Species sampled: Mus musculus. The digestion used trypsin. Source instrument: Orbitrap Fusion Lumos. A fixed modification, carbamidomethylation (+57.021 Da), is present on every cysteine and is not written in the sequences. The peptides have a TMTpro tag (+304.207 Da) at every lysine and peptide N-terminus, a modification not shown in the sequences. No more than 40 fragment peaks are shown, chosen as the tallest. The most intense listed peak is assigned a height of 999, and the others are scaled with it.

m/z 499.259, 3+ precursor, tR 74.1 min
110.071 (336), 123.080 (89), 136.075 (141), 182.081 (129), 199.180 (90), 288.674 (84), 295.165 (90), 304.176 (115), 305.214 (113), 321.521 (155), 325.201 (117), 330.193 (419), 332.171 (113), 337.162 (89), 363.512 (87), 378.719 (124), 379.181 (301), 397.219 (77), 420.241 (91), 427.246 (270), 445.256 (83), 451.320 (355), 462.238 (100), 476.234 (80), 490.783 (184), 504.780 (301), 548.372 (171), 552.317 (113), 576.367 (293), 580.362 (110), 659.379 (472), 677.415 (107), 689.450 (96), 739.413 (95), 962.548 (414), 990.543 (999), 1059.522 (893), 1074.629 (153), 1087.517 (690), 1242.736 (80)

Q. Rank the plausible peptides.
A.
1. DRT[Phospho]PPHLLY, probability 99%

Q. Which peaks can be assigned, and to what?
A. H immonium (110.07) | Y immonium (136.08) | y1 (182.08) | b2^2 (288.67) | y2 (295.17) | intact tag (305.21) | b3-H3PO4^2 (330.19) | int. PPH (332.17) | b4-H3PO4^2 (378.72) | b3^2 (379.18) | b1 (420.24) | b5-H3PO4^2 (427.25) | int. PPHL (445.26) | b5^2 (476.23) | b7-H3PO4^2 (552.32) | b3-H3PO4 (659.38) | y6 (739.41) | b6-H3PO4 (990.54)

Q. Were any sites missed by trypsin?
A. The chain stayed uncut after R2, which makes 1.

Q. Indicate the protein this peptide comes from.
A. Putative RNA-binding protein 15B (Rbm15b, Q6PHZ5), residues 527 to 535.